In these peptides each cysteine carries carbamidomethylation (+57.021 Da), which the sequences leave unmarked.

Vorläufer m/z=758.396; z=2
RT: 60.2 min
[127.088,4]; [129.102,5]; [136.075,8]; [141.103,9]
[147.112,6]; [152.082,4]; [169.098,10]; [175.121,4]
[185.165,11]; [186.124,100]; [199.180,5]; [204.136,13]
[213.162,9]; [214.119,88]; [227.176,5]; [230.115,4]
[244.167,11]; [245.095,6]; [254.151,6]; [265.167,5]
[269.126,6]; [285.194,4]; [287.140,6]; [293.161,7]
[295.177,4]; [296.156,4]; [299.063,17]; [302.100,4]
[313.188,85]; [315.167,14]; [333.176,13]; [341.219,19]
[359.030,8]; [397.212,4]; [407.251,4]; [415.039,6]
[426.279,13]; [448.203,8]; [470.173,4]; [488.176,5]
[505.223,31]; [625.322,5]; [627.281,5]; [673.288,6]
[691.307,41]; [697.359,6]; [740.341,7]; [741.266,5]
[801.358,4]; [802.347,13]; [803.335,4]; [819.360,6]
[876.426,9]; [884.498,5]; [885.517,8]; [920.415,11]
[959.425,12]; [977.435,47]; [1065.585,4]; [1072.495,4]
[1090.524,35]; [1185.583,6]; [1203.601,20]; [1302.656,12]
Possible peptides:
1) NVVIIGTQWGDEGK | 0.99
Modifications: none
Molecular formula: C67H106N18O22
Intensity explained: 76%
Bond coverage: 12 of 13
Precursor neutral mass: 1514.777 Da
What each peak is: y1 at 147.112 | y2 at 204.136 | y3 at 333.176 | y4 at 448.203 | y5 at 505.223 | y6 at 691.307 | y7 at 819.360 | y8 at 920.415 | y9 at 977.435 | y10 at 1090.524 | y11 at 1203.601 | y12 at 1302.656 | b2 at 214.119 | b3 at 313.188 | b4 at 426.279 | y1-H2O at 129.102 | y3-H2O at 315.167 | y6-H2O at 673.288 | y7-H2O at 801.358 | y7-NH3 at 802.347 | y9-H2O at 959.425 | y10-H2O at 1072.495 | y11-H2O at 1185.583 | b3-H2O at 295.177 | b3-NH3 at 296.156 | a2 at 186.124 | a3 at 285.194 | int(VI-CO) at 185.165 | int(II-CO) at 199.180 | int(VI) at 213.162 | int(II) at 227.176 | int(TQ) at 230.115 | int(GDE) at 302.100 | int(WGDE) at 488.176

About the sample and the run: Conditions of this sample: organism: Paraescarpia echinospica with endosymbiont; material: trophosome; setting: deep-sea cold seep. The peptides come from proteins digested with trypsin. Instrument: LTQ Orbitrap.